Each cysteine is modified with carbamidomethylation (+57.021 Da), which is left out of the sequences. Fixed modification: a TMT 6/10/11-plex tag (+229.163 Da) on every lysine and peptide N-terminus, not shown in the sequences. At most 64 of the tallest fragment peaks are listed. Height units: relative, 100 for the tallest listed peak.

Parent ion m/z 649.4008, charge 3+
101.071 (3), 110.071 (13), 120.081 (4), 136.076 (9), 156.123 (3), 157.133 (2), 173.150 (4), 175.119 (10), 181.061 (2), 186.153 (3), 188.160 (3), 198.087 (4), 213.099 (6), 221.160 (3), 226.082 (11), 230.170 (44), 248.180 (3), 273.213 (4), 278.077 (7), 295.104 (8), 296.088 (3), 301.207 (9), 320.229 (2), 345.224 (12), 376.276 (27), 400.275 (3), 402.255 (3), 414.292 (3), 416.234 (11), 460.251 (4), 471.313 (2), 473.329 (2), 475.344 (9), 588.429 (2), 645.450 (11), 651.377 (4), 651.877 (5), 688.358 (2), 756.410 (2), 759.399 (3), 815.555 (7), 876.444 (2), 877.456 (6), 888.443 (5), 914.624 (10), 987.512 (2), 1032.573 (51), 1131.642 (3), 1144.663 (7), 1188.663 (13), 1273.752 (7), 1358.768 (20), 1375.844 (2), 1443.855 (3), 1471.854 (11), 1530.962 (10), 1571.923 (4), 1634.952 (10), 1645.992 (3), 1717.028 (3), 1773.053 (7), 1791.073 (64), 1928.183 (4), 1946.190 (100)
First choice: ADSKGDVGLGLVK
Chance of being right: 0.99
PTMs: only the fixed ones
Precursor mass error: -0.6 ppm
Intensity explained: 58%
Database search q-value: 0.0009
Source protein: Staphylococcal nuclease domain-containing protein 1 (SND1, Q7KZF4)
Cleavage: one end was not made by the enzyme
Residues the ladder does not order: S3-D6
Fragment ions:
230.170,cleaved tag
273.213,a1
301.207,b1
376.276,y1
416.234,b2
475.344,y2
588.429,y3
645.450,y4
651.377,b9++
651.877,b9++ isotope
815.555,y6
914.624,y7
1032.573,b6
1131.642,b7
1188.663,b8
1358.768,b10
1443.855,a11
1471.854,b11
1530.962,y11
1645.992,y12
1946.190,p

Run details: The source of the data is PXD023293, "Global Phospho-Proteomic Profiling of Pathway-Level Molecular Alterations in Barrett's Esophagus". The sample was prepared from Homo sapiens. Cleaved with trypsin. What were the spectra measured on? Q Exactive HF-X. Fragment peaks have been charge-reduced to 1+ wherever their charge could be determined.